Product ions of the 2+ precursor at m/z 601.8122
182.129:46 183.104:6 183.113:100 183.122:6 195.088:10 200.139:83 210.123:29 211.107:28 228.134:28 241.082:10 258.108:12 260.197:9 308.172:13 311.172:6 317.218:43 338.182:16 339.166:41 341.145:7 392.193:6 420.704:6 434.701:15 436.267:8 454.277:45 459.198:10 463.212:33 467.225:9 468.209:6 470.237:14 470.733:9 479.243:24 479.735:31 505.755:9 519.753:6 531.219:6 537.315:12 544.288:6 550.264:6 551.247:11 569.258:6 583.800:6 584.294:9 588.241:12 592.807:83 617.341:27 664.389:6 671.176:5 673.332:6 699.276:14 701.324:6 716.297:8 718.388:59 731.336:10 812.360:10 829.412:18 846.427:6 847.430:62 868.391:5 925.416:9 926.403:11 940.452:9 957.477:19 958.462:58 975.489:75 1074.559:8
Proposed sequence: QVQETYHGIK - 0.99
PTMs: none; Chemical formula: C53H83N15O17; Theoretical neutral mass: 1201.6091 Da; Mass error: +0.6 ppm; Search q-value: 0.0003; Taxon: Chlorobaculum tepidum; Observed mass: 1201.610 Da
Ions assigned: prec-18^2 = 592.807, a2 = 200.139, y8 = 975.489, y7 = 847.430, y6 = 718.388, y8-17 = 958.462, y4 = 454.277, y3 = 317.218, b3-17 = 339.166, b8-18^2 = 463.212, y8-17^2 = 479.735, b2-18 = 210.123, b2-17 = 211.107, b2 = 228.134, y5 = 617.341, y8-18^2 = 479.243, y8-18 = 957.477, y7-18 = 829.412, b3-18 = 338.182, b7-18^2 = 434.701, internal HGI = 308.172, internal QE = 258.108, b8-17 = 926.403, internal TYHG = 459.198, b6-18 = 731.336, internal HG = 195.088, b8-18 = 925.416, b4-18 = 467.225, y2 = 260.197, y4-18 = 436.267, y9 = 1074.559, b4-17 = 468.209, b9-18^2 = 519.753, internal ETYH = 531.219, b5-17 = 569.258, b7-18 = 868.391

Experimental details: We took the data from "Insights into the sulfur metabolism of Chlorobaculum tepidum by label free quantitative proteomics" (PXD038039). Taxonomy: Chlorobaculum tepidum TLS. Recorded for this sample: material: whole cell lysate; time: 40 hours post incubation. Protein cleavage by trypsin. Dissociation method: HCD.